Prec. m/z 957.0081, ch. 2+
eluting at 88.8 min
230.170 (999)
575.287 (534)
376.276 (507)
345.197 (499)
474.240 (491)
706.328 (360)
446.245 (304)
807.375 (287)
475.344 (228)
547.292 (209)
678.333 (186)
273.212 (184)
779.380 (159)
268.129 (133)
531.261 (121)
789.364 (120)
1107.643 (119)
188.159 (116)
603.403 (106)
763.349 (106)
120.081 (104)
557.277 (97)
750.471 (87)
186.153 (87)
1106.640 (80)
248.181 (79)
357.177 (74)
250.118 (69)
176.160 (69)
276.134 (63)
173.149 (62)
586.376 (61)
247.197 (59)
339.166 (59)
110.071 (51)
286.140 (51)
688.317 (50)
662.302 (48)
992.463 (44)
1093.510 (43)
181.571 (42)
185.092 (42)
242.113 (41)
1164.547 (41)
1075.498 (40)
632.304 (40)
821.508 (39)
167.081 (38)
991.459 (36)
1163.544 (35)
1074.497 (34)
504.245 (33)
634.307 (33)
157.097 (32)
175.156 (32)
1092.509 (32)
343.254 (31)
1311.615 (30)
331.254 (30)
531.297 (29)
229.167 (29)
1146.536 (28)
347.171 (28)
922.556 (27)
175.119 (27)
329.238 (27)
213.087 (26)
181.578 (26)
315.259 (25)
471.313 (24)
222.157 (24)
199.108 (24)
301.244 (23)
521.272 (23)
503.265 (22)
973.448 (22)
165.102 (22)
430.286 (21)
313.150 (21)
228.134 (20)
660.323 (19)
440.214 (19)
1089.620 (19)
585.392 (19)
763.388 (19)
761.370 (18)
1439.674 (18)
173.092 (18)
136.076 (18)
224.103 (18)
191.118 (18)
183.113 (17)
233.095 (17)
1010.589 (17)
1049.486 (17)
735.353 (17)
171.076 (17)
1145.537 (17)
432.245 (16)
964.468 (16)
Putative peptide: [+229.1629]-DETMTPSTAFQVK[+229.1629] 0.99
Modified residues: a TMT 6/10/11-plex tag on the N-terminus and a TMT 6/10/11-plex tag on K13; Error: -0.1 ppm; Intensity explained: 75%; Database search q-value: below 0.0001; Protein's organism: Mus musculus; Observed mass: 1912.002 Da; Order not fixed by the main ion series: P6-S7
Fragment ions: 230.170 -> intact tag, 575.287 -> b3, 376.276 -> y1, 345.197 -> b1, 474.240 -> b2, 706.328 -> b4, 446.245 -> a2, 807.375 -> b5, 475.344 -> y2, 547.292 -> a3, 678.333 -> a4, 779.380 -> a5, 268.129 -> internal TPS-H2O, 789.364 -> b5-H2O, 603.403 -> y3, 120.081 -> imm. F, 557.277 -> b3-H2O, 750.471 -> y4, 1106.640 -> y8, 357.177 -> internal PSTA, 276.134 -> internal FQ, 586.376 -> y3-NH3, 286.140 -> internal TPS, 688.317 -> b4-H2O, 992.463 -> b7 isotope, 1093.510 -> b8 isotope, 185.092 -> internal PS, 1164.547 -> b9 isotope, 1075.498 -> b8-H2O isotope, 632.304 -> internal PSTAFQ, 821.508 -> y5, 167.081 -> internal PS-H2O, 991.459 -> b7, 1163.544 -> b9, 1074.497 -> b8-H2O, 504.245 -> internal PSTAF, 157.097 -> internal PS-CO, 1092.509 -> b8, 347.171 -> internal AFQ, 922.556 -> y6, 199.108 -> internal TP, 973.448 -> b7-H2O, 228.134 -> internal QV, 1089.620 -> y8-NH3, 585.392 -> y3-H2O, 173.092 -> internal TA, 233.095 -> internal TM, 1145.537 -> b9-H2O

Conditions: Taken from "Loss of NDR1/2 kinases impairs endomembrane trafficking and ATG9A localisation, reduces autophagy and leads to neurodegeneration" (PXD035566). Sample species: Mus musculus. Sample conditions: strain: C57BL/6J background; material: hippocampus; time: postnatal day 20; extract: total proteome (phospho-enrichment flow-through), high-pH reversed-phase fraction; tmt mix: 5 control and 5 Ndr1/2 double knockout hippocampi; fraction: high-pH fraction 4. enzyme=trypsin. Recorded with HCD fragmentation (instrument: Orbitrap Eclipse).